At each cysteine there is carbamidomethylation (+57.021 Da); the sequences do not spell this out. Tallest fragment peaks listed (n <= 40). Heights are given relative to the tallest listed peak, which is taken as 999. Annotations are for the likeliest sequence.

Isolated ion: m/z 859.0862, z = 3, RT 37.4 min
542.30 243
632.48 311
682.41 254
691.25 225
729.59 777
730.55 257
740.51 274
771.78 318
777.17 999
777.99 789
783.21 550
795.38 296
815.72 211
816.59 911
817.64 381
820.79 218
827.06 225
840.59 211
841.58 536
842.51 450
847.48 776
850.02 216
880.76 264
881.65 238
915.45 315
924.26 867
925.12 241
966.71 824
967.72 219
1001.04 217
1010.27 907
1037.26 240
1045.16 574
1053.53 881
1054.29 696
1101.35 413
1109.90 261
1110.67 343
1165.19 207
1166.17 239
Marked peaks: 632.48 y5; 729.59 y6; 816.59 y7; 691.25 y12²⁺; 966.71 y17²⁺; 1010.27 y18²⁺; 1053.53 y19²⁺; 783.21 y21³⁺; 880.76 b16²⁺; 924.26 b17²⁺; 1037.26 b19²⁺; 1101.35 b20²⁺; 1165.19 y21-H2O²⁺; 730.55 y6 13C; 817.64 y7 13C
Ranking:
* VEQLSSGLEHDNLEAHSPEQPPR[Label:13C(6)] | secure, 99%
Mods: a heavy SILAC label on R23; Theoretical neutral mass: 2574.2406 Da; Precursor mass error: -1.5 ppm; Cleavages seen: 10 of 22; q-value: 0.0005; Protein's organism: Mus musculus; Measured neutral mass: 2574.237 Da

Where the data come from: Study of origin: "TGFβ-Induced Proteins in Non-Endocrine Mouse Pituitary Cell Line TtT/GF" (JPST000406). This one is from Mus musculus. Conditions of this sample: strain: TtT/GF; material: cultured cells; silac mix: vehicle (light) and SB431542 TGFβ receptor I inhibitor (heavy); fraction: fraction 4. Enzyme used for proteolysis: trypsin. Acquisition was done on LTQ Orbitrap. Expect fragment mass errors of up to 0.5 m/z.